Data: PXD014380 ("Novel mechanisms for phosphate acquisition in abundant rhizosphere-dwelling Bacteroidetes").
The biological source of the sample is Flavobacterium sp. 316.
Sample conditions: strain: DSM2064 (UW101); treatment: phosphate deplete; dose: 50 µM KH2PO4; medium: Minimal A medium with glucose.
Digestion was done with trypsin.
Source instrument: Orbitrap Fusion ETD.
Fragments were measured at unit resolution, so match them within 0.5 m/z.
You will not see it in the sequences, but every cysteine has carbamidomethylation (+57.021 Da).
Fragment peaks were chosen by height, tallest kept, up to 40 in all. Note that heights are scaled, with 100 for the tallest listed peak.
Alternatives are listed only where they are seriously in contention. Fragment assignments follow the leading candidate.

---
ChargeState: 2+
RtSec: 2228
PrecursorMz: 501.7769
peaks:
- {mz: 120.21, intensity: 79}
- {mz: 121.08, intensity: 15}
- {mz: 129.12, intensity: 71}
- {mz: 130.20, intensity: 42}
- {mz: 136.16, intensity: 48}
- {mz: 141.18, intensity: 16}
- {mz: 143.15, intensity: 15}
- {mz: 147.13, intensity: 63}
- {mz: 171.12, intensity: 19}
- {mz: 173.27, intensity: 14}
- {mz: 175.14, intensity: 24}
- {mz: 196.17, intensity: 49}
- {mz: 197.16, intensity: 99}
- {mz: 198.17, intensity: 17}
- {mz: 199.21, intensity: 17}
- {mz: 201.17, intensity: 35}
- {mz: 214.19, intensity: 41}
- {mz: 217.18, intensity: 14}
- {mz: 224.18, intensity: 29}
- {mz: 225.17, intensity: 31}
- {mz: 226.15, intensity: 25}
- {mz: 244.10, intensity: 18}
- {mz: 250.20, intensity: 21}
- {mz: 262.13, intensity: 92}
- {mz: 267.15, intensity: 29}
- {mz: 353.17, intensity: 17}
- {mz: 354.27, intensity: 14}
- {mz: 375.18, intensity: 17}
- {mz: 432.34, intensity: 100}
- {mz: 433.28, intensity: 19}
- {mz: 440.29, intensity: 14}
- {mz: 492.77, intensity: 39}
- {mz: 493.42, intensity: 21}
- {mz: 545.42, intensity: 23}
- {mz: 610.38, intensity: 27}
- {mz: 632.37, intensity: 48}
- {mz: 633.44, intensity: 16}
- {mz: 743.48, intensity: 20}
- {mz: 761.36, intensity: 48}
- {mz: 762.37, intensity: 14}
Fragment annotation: {"147.13": "y1 +K", "262.13": "y2 +D", "375.18": "y3 +L", "432.34": "y4 +G", "545.42": "y5 +L", "632.37": "y6 +S", "761.36": "y7 +E", "129.12": "y1-H2O", "244.10": "y2-H2O", "224.18": "b2-H2O", "225.17": "b2-NH3", "353.17": "b3-H2O", "440.29": "b4-H2O", "610.38": "b6-H2O", "214.19": "a2", "492.77": "p-H2O 2+", "433.28": "y4 isotope", "633.44": "y6 isotope", "762.37": "y7 isotope"}
Suggested sequence: QLESLGLDK
Certainty: 99%
Mods: none
Chemical formula: C43H75N11O16
Error: -0.1 ppm
Bonds covered: 7 of 8
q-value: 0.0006